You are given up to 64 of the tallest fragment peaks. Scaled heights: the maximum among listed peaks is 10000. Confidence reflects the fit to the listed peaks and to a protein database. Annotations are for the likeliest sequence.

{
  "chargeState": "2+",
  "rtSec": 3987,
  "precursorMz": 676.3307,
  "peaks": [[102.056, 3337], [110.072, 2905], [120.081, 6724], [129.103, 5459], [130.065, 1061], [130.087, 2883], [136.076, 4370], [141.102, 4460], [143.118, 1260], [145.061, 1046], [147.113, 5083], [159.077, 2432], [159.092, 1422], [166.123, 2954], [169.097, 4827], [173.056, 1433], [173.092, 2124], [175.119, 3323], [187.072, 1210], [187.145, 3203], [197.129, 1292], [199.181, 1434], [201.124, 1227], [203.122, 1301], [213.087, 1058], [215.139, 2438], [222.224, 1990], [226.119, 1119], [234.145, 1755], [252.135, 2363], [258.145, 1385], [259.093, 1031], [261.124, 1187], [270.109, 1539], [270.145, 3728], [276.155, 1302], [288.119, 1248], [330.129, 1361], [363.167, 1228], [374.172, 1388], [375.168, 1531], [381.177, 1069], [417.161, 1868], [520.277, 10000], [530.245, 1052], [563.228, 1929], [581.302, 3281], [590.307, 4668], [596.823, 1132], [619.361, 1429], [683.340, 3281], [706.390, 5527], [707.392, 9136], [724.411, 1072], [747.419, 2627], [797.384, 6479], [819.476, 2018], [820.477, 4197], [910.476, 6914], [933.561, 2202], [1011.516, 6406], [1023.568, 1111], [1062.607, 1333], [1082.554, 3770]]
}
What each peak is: 102.056 -> imm E, 120.081 -> imm F, 129.103 -> y1-H2O, 130.087 -> y1-NH3, 136.076 -> imm Y, 145.061 -> a1, 147.113 -> y1, 173.056 -> b1, 252.135 -> internal PAT-H2O, 258.145 -> y2-H2O, 270.109 -> b2, 270.145 -> internal PAT, 276.155 -> y2, 374.172 -> internal PFE, 375.168 -> internal NYP, 520.277 -> y4, 581.302 -> y10-H2O 2+, 590.307 -> y10 2+, 683.340 -> y5, 797.384 -> y6, 910.476 -> y7, 1011.516 -> y8, 1082.554 -> y9
Peptide call: [+43.0058]-EPATINYPFEK [secure]
Modified residues: carbamylation on the N-terminus | Molecular formula: C62H90N14O20 | Intensity explained: 50% | From protein: NADH dehydrogenase [ubiquinone] iron-sulfur protein 8, mitochondrial (NDUFS8, O00217) | Location: 78-88 | Stretches of unproven order: P8-F9
Probably co-isolated: TGEEILPAYLSR (2+), giving 159.077 -> b2, 175.119 -> y1, 288.119 -> b3, 417.161 -> b4, 530.245 -> b5, 706.390 -> y6, 819.476 -> y7

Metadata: The sample is from Homo sapiens. Sample details: material: bladder tissue; method: LC-MS/MS, Q Exactive HF. Proteins were digested with trypsin. Precursor fragmentation: HCD.